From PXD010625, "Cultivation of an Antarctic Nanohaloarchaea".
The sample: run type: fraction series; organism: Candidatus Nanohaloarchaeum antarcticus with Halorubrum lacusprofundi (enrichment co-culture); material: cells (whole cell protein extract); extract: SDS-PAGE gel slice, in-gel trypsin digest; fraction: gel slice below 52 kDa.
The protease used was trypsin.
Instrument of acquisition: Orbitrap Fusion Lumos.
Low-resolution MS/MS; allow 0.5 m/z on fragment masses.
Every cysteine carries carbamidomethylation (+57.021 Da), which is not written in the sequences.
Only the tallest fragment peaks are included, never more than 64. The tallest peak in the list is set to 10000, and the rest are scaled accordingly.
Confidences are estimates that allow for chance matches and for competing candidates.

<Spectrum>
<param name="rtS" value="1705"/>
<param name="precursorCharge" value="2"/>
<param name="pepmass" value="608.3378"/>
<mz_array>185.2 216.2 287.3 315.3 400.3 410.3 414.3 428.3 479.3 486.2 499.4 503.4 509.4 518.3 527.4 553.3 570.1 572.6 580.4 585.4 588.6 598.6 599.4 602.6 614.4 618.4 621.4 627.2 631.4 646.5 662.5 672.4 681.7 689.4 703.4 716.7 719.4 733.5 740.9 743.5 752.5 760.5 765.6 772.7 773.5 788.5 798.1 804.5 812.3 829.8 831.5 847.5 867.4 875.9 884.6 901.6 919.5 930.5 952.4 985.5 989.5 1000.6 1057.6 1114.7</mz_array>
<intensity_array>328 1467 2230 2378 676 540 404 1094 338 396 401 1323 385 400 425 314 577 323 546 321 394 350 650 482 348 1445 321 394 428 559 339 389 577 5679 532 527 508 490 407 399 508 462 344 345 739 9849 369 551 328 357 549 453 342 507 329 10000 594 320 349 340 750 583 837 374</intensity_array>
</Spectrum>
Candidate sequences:
- TGGVIVADNITR: 99%
Modified residues: none | Monoisotopic mass: 1214.6619 Da | Error: -0.7 ppm | Matched intensity: 69% | Precursor neutral mass: 1214.661 Da | Order not fixed by the main ion series: N9-R12
Assigned peaks: {"503.4": "y4", "618.4": "y5", "689.4": "y6", "788.5": "y7", "901.6": "y8", "1000.6": "y9", "1057.6": "y10", "1114.7": "y11", "216.2": "b3", "315.3": "b4", "428.3": "b5", "527.4": "b6", "672.4": "y6-NH3", "884.6": "y8-NH3", "410.3": "b5-H2O", "509.4": "b6-H2O", "580.4": "b7-H2O", "287.3": "a4", "400.3": "a5", "499.4": "a6", "599.4": "prec-H2O^2+"}